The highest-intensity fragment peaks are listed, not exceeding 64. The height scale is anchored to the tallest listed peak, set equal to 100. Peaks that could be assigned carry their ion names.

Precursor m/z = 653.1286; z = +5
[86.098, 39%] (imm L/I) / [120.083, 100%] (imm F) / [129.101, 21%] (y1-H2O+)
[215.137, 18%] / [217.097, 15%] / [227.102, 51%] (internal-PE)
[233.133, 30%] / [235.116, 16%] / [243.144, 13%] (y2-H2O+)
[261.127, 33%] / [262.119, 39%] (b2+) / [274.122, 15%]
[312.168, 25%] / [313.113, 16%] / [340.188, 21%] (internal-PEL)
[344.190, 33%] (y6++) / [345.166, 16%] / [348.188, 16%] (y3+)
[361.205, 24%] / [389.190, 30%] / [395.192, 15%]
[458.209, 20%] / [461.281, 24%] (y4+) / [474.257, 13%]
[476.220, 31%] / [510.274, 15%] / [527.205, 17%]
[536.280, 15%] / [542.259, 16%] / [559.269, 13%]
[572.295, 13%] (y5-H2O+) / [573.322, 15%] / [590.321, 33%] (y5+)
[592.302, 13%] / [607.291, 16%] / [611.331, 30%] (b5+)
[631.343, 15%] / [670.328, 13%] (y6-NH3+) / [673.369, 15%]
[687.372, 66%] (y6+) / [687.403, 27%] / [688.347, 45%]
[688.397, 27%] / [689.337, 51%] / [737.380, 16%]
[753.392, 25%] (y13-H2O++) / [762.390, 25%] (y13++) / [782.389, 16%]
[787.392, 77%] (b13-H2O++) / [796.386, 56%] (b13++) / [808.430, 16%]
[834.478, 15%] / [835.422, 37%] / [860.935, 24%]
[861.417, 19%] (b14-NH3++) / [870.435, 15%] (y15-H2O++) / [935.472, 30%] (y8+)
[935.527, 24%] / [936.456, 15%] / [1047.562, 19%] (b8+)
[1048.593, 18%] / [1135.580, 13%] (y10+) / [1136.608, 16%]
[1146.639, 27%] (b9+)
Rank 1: FNVLHWHIVDDQSFPYQSITFPELSNK
Estimated confidence: 0.90
Next best: none close
PTMs: none; Elemental formula: C153H217N37O43; Calculated mass: 3260.5931 Da; Intensity explained: 50%; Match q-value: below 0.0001; Source protein: Beta-hexosaminidase subunit beta (HEXB, P07686); Location: 231-257; Residues whose order the peaks leave open: F1-N2, V3-H5, W6-I8, D10-S13, P15-Q17, S18-I19, T20-F21, S25-K27

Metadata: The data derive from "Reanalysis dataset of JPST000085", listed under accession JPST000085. The sample is from Homo sapiens. Conditions of this sample: strain: 585A1 induced pluripotent stem cell line; material: cells. Cleaved with trypsin. Note that the instrument was TripleTOF 5600.